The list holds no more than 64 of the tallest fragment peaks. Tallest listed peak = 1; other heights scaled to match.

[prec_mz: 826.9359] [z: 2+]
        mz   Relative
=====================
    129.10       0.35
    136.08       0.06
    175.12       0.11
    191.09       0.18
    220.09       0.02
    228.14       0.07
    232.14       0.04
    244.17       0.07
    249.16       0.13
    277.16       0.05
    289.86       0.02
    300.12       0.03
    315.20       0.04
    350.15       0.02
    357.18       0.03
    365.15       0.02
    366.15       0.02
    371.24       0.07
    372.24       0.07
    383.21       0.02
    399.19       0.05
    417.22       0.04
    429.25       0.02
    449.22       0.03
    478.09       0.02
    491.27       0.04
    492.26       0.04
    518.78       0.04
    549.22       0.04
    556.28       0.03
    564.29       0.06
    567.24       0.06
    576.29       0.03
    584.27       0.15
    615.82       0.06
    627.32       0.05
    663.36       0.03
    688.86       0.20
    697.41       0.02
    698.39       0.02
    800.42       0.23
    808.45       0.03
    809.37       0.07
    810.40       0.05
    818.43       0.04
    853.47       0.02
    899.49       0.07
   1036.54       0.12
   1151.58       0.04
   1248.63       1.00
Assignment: YIKPDHVHVFANGR [confident]
Modified residues: none | Formula: C76H113N23O19 | Calculated monoisotopic mass: 1651.8583 Da | Bonds covered: 11 of 13 | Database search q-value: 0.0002 | From protein: ABC transporter domain-containing protein (SRIMR7_31535, A0ABY3Z8R0) | Taxon: Streptomyces rimosus
Labelled peaks:
175.12 y1
232.14 y2
417.22 y4
564.29 y5
663.36 y6
800.42 y7
899.49 y8
1036.54 y9
518.78 y9^2
1151.58 y10
576.29 y10^2
1248.63 y11
688.86 y12^2
277.16 b2
853.47 b7
615.82 y11-18^2
249.16 a2
818.43 prec-17^2
350.15 int(PDH)
449.22 int(PDHV)
136.08 immonium Y

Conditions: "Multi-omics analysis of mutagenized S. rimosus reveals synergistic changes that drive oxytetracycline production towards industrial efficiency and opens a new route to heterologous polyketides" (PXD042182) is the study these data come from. The sample was prepared from Streptomyces rimosus subsp. rimosus. Experimental condition: material: cells. The protein sample was treated with trypsin for digestion. Source instrument: Q Exactive HF. Fragments with a clear isotope pattern were recalculated as singly charged ions.